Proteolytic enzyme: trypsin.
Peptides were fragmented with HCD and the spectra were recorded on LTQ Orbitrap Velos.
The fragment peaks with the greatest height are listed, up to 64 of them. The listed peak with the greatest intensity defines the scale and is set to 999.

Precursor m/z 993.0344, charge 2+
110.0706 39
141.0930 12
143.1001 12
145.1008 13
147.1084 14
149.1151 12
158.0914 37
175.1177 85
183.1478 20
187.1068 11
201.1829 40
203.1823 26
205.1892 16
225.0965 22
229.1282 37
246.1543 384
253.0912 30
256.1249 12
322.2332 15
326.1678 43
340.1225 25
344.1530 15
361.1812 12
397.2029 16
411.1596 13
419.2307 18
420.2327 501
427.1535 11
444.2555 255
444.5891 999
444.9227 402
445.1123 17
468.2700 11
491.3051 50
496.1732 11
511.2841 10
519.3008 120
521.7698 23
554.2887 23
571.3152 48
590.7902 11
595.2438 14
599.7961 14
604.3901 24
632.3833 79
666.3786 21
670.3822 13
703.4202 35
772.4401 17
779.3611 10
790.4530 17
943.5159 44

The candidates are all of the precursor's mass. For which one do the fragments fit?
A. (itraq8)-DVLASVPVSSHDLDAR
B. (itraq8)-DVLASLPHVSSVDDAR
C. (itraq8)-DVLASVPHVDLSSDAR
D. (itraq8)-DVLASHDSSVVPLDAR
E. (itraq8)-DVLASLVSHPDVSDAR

Answer: D

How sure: secure
Explained peaks: 110.0706 [imm. H], 158.0914 [y1-NH3], 175.1177 [y1], 187.1068 [internal SV], 225.0965 [internal SH], 229.1282 [y2-NH3], 246.1543 [y2], 253.0912 [internal HD], 326.1678 [internal PLD], 340.1225 [internal SHD], 344.1530 [y3-NH3], 361.1812 [y3], 397.2029 [internal PLDA], 411.1596 [internal ASHD], 420.2327 [b1], 427.1535 [internal SHDS], 491.3051 [a2], 519.3008 [b2], 554.2887 [y5-NH3], 571.3152 [y5], 599.7961 [b9-H2O(2+)], 604.3901 [a3], 632.3833 [b3], 670.3822 [y6], 703.4202 [b4], 772.4401 [b5-H2O], 790.4530 [b5], 943.5159 [y9]